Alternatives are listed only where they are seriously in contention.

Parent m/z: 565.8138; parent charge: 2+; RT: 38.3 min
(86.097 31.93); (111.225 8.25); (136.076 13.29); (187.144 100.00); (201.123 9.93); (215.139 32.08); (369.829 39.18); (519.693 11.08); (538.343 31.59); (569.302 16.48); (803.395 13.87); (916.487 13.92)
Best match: TILSFPNNPK
How sure: 90%
Could also be: nothing close
Formula: C52H83N13O15
Calculated monoisotopic mass: 1129.6132 Da
Error: -0.1 ppm
Backbone bonds with an ion: 3 of 9
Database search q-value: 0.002
Protein match: Pre-mRNA-splicing factor RSE1 (RSE1, Q04693)
Position in protein: 928-937
Observed mass: 1129.613 Da
Peak assignments: a2 187.14 | b2 215.14 | L/I immonium 86.10 | y5 569.30 | y8 916.49 | y7 803.40 | int(LS) 201.12

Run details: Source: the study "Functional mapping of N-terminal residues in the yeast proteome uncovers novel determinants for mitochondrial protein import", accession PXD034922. Species sampled: Saccharomyces cerevisiae. Sample details: strain: BY4741; material: cells; genotype: NAT3-protein A tagged; treatment: bait Nat3p (NatB); extract: IgG affinity purification of translating ribosomes (sel-TRAP). Cleaved with trypsin. Instrument: Q Exactive (fragmentation by HCD).